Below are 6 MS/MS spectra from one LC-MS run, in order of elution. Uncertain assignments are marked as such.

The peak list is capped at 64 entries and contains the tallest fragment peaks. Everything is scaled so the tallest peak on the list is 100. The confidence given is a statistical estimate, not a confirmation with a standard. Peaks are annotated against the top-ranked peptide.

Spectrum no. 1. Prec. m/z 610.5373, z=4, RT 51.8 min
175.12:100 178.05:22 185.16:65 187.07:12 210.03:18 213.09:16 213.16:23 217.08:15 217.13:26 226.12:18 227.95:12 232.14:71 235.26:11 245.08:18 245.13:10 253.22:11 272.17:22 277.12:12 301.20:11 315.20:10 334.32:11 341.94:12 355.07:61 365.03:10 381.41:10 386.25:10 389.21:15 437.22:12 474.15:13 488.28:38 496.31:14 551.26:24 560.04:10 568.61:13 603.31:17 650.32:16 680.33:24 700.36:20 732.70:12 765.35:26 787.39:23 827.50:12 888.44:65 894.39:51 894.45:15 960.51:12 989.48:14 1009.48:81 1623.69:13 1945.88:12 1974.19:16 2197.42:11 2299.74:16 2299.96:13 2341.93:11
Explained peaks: 175.12 y1 | 389.21 y3 | 488.28 y4 | 603.31 y5 | 700.36 y6 | 787.39 y7 | 888.44 y8 | 551.26 b5 | 650.32 b6 | 765.35 b7 | 894.39 b8
Interpretation: GLHDQVDELGN[+0.9840]EDKTSPDVVDR
Confidence in the match: probable
Molecular formula: C100H159N29O42
Calculated mass: 2438.1197 Da
Bonds covered: 11 of 21

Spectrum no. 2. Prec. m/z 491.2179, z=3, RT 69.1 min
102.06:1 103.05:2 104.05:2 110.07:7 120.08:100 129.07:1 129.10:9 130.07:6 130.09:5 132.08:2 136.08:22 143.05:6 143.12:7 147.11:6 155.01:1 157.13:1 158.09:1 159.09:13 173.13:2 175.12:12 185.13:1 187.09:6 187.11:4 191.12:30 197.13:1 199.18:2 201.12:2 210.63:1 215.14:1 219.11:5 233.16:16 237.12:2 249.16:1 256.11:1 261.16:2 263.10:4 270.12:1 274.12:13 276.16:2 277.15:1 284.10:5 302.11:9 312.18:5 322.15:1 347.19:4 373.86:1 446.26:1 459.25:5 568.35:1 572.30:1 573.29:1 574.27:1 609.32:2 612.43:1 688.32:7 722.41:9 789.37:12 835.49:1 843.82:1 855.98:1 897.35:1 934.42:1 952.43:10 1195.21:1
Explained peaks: 175.12 y1 | 312.18 y2 | 459.25 y3 | 574.27 y4 | 688.32 y5 | 789.37 y6 | 952.43 y7 | 219.11 b2 | 158.09 y1-17 | 934.42 y7-18 | 191.12 a2 | 263.10 internal FD | 274.12 internal DW-28 | 302.11 internal DW | 110.07 immonium H | 120.08 immonium F | 136.08 immonium Y | 159.09 immonium W
Interpretation: AFDWYTNN[+0.9840]FHR
Confidence in the match: possible
Not ruled out: AFDWYTN[+0.9840]NFHR (unlikely)
The fragments leave the site open.

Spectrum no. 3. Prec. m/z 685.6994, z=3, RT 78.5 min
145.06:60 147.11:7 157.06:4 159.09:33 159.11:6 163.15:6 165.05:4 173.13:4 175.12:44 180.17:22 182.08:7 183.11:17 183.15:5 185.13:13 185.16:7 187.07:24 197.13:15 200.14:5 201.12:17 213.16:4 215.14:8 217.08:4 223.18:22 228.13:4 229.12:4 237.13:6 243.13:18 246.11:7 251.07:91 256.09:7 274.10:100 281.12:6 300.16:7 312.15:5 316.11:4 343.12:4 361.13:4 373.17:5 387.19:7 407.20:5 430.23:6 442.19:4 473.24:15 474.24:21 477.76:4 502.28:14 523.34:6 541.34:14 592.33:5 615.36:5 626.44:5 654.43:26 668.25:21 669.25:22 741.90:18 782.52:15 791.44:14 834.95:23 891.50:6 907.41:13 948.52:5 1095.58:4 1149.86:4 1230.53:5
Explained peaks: 175.12 y1 | 502.28 y4 | 615.36 y5 | 592.33 y10^2+ | 741.90 y13^2+ | 791.44 y14^2+ | 834.95 y15^2+ | 891.50 y16^2+ | 145.06 b2 | 274.10 b3 | 387.19 b4 | 243.13 y4-17^2+ | 948.52 y8-17 | 1095.58 y9-17 | 256.09 b3-18 | 246.11 a3 | 300.16 internal GQ[+0.9840]L | 373.17 internal SVDA
Interpretation: SGQ[+0.9840]LSVDAIAFGHRLPMVR
Confidence in the match: probable
Molecular formula: C90H147N27O26S
Calculated mass: 2054.0731 Da
Bonds covered: 9 of 18

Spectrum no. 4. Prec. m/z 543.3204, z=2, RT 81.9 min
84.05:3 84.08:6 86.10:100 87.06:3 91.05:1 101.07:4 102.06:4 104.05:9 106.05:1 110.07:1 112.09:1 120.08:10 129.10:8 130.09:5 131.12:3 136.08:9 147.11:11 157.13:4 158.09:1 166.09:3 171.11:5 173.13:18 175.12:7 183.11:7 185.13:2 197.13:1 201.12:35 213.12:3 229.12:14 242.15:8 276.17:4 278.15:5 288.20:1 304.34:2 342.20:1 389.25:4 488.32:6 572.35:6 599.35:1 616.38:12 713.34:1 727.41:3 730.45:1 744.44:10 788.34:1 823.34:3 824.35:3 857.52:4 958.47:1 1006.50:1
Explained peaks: none made
Interpretation: no peptide assigned

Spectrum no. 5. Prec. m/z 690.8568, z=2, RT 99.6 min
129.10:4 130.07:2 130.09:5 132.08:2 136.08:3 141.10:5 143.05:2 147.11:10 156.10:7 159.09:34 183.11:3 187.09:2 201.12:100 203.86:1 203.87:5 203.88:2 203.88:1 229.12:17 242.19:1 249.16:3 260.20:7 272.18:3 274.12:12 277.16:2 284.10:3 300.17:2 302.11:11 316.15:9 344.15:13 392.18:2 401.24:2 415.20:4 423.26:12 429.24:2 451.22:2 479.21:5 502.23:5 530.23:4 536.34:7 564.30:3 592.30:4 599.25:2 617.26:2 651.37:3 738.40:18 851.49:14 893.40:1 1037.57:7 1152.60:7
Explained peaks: 147.11 y1 | 260.20 y2 | 423.26 y3 | 536.34 y4 | 651.37 y5 | 738.40 y6 | 851.49 y7 | 1037.57 y8 | 1152.60 y9 | 229.12 b2 | 344.15 b3 | 530.23 b4 | 129.10 y1-18 | 130.09 y1-17 | 242.19 y2-18 | 201.12 a2 | 316.15 a3 | 502.23 a4 | 249.16 internal IY-28 | 272.18 internal WL-28 | 274.12 internal DW-28 | 277.16 internal IY | 300.17 internal WL | 302.11 internal DW | 392.18 internal DIY | 415.20 internal IDW | 429.24 internal LSDI | 479.21 internal SDIY | 136.08 immonium Y | 159.09 immonium W
Interpretation: DIDWLSDIYLK
Confidence in the match: confident
Molecular formula: C65H97N13O20
Calculated mass: 1379.6973 Da
Bonds covered: 9 of 10
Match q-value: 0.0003

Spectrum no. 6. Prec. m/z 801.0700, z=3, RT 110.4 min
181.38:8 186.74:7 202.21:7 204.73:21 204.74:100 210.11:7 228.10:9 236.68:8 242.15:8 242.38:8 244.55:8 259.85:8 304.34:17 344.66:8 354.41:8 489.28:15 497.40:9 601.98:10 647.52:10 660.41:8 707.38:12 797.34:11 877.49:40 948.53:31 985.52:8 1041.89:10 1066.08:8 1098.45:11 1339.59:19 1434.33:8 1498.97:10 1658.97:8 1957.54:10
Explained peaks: 489.28 y4 | 707.38 y6 | 877.49 y8 | 948.53 y9 | 797.34 b8 | 1098.45 b10 | 1339.59 b13 | 242.15 internal IGA
Interpretation: HGLSSEDAWDIGAIAGLFALSNR picked at isotope +1
Confidence in the match: probable
Molecular formula: C106H162N30O34
Calculated mass: 2399.1870 Da
Bonds covered: 7 of 22
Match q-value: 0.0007

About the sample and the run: The proteins underwent trypsin digestion. Instrument = Q Exactive.